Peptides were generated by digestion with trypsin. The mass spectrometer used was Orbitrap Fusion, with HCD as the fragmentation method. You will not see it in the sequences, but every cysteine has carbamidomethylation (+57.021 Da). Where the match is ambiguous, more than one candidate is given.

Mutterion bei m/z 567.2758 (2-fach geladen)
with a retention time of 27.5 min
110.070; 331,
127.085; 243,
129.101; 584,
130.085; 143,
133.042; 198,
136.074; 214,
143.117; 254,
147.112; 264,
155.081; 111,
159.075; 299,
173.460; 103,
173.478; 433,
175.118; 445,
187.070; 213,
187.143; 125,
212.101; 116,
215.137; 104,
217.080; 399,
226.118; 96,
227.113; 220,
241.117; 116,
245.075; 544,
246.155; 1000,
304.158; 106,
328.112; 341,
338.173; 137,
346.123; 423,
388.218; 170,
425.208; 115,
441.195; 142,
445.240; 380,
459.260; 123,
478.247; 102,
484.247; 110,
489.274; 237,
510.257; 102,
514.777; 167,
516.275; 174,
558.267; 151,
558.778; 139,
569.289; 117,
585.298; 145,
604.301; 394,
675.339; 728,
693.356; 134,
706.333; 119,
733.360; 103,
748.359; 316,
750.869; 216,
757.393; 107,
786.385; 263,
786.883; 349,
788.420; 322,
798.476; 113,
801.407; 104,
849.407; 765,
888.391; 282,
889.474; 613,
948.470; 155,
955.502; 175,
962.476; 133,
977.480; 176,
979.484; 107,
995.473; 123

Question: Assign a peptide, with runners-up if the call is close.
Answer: DETLADKDAR
Estimated confidence: confident

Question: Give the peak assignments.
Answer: 159.075 is int. AD-CO; 175.118 is y1; 187.070 is int. AD; 187.143 is int. TL-CO; 215.137 is int. TL; 217.080 is a2; 245.075 is b2; 246.155 is y2; 328.112 is b3-H2O; 338.173 is y6^2+; 346.123 is b3; 441.195 is b4-H2O; 445.240 is y8^2+; 489.274 is y4; 558.267 is prec-H2O^2+; 604.301 is y5; 675.339 is y6; 788.420 is y7; 888.391 is b8; 889.474 is y8